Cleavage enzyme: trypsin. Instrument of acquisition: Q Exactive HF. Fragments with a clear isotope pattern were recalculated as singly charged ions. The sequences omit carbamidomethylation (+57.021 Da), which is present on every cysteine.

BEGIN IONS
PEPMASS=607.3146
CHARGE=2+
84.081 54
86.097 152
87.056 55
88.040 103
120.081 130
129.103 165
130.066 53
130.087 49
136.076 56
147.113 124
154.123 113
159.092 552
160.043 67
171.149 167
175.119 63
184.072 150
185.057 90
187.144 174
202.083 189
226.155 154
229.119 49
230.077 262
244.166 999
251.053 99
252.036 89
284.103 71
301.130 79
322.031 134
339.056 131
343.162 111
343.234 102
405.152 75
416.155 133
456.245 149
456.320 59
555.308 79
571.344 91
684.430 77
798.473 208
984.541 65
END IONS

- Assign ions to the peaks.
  [(84.081, "K-NH3 immonium"), (86.097, "L/I immonium"), (87.056, "a1+"), (88.040, "D immonium"), (129.103, "y1-H2O+"), (130.087, "y1-NH3+"), (147.113, "y1+"), (159.092, "W immonium"), (202.083, "a2+"), (226.155, "y2-H2O+"), (229.119, "int ID"), (230.077, "b2+"), (244.166, "y2+"), (301.130, "int WN"), (343.162, "int NID"), (343.234, "y3+"), (416.155, "b3+"), (456.245, "int NIDL"), (456.320, "y4+"), (571.344, "y5+"), (684.430, "y6+"), (798.473, "y7+")]

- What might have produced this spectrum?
  NDWNIDLVPK
Chance of being right: 0.99
Alternatives: n/a

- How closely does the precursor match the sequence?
  Theory gives m/z 607.3142; the error is then +0.6 ppm.

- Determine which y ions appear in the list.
  y1, y2, y3, y4, y5, y6 and y7.

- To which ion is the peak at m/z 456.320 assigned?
  m/z 456.320 is labelled y4+, which refers to the last 4 residues (LVPK), charge 1+.